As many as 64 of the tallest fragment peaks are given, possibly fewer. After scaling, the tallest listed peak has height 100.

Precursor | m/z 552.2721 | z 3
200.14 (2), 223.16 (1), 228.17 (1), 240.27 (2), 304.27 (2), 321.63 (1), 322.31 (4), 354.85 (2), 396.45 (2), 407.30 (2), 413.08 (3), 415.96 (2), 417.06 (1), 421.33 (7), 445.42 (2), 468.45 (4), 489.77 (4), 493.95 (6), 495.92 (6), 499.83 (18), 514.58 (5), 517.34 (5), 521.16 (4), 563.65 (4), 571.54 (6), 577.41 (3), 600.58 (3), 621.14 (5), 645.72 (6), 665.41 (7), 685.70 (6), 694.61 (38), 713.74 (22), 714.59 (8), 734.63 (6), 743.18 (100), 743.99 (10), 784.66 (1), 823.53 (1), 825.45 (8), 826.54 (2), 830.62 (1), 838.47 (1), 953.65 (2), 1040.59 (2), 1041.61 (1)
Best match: (cam)-LPPHISQC(cam)DEVFR, probability 85%
Theoretical neutral mass: 1653.7933 Da
Precursor mass error: +0.7 ppm
Explained intensity: 55%
Bonds covered: 9 of 12
Source protein: SH3 and PX domain-containing protein 2A (SH3PXD2A, Q5TCZ1)
Position in protein: 107-119
Protein's organism: Homo sapiens
Precursor neutral mass: 1653.794 Da
Order taken from the database: S6-Q7, D9-E10, F12-R13
Explained peaks:
y2: 322.31
y3: 421.33
y5: 665.41
y6: 825.45
y8: 1040.59
y9^2: 577.41
y10^2: 645.72
y11^2: 694.61
y12^2: 743.18
b7: 830.62
y7-H2O^2: 468.45
y6+i: 826.54
y8+i: 1041.61

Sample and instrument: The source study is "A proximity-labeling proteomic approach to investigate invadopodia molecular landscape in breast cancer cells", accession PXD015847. Sample from Homo sapiens. BioID proximity biotinylation was used to map the in-cell neighbours of the invadopodia protein Tks5 in MDA-MB-231 breast cancer cells seeded on gelatin. Biotinylated proteins captured from cells expressing full-length Tks5-BirA*, PX-domain-deleted Tks5-BirA* (short form, not localized to invadopodia) or BirA* alone were compared by label-free quantification, with biological duplicates each injected three times. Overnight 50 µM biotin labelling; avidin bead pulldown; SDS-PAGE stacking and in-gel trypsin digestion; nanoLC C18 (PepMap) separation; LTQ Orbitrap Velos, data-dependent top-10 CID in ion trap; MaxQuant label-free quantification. Recorded for this sample: strain: MDA-MB-231; material: cells; extract: avidin pulldown of biotinylated proteins. enzyme=trypsin. These spectra were measured on LTQ Orbitrap Velos. MS2 resolution: low (0.5 m/z tolerance).